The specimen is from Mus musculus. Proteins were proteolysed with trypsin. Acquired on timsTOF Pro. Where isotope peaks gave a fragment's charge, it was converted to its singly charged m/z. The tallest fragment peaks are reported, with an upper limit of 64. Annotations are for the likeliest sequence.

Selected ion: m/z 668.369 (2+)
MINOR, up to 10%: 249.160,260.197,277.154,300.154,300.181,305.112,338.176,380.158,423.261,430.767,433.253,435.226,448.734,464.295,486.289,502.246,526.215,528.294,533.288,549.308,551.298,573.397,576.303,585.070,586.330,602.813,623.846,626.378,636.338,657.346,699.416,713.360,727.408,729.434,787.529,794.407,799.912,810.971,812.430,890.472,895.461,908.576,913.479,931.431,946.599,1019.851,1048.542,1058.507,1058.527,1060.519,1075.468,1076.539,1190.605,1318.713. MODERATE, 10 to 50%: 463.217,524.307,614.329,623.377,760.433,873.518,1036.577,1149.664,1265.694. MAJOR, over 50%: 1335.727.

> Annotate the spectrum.
260.20 = y2, 423.26 = y3, 524.31 = y4, 623.38 = y5, 760.43 = y6, 873.52 = y7, 1036.58 = y8, 1149.66 = y9, 300.15 = b3, 463.22 = b4, 576.30 = b5, 713.36 = b6, 812.43 = b7, 913.48 = b8, 1076.54 = b9, 623.85 = y10-H2O++, 794.41 = b7-H2O, 895.46 = b8-H2O, 1058.53 = b9-H2O, 435.23 = a4, 1048.54 = a9, 1335.73 = prec, 249.16 = internal-LY-CO, 277.15 = internal-LY

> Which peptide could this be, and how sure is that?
{"ADLYIHVTYIK": "99%"}

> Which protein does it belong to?
Golgi-resident adenosine 3',5'-bisphosphate 3'-phosphatase (Bpnt2, Q80V26), residues 285 to 295.

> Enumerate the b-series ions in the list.
b3, b4, b5, b6, b7, b8 and b9.

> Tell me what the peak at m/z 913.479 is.
The ion b8 gives the peak at m/z 913.479; it corresponds to the first 8 residues (ADLYIHVT), charge 1+.

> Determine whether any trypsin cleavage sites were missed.
None present.